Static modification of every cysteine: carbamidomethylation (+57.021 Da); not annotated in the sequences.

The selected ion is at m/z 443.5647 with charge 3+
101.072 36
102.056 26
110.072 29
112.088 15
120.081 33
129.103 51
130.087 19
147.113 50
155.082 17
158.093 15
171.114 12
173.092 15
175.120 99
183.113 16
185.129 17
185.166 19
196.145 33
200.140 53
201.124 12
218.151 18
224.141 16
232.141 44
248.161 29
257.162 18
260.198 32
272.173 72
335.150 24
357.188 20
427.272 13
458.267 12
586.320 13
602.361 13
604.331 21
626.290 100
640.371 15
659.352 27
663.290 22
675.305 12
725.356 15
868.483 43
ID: AERPGDVEQVTK
Probability correct: 0.90
Mods: none | Molecular formula: C55H93N17O21 | Share of listed intensity explained: 37% | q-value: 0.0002 | Measured neutral mass: 1327.672 Da
Labelled peaks:
- 101.07: Q immonium
- 102.06: E immonium
- 112.09: R-17 immonium
- 129.10: y1-18
- 130.09: y1-17
- 147.11: y1
- 173.09: a2
- 248.16: y2
- 357.19: b3
- 458.27: y4-17
- 586.32: y5-18
- 604.33: y5
- 626.29: b6
- 725.36: b7

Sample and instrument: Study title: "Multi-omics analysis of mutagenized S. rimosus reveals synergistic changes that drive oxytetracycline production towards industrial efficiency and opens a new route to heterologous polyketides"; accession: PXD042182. organism=Streptomyces rimosus subsp. rimosus. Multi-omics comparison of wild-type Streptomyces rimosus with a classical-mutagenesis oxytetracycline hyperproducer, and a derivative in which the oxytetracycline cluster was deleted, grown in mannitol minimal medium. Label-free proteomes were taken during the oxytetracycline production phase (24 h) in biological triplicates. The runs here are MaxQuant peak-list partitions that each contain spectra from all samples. Experimental condition: material: cells. Peptides were generated by digestion with trypsin. The instrument in this experiment was Q Exactive HF. The peak lists were processed by MaxQuant, which moves fragments of known charge to their 1+ m/z.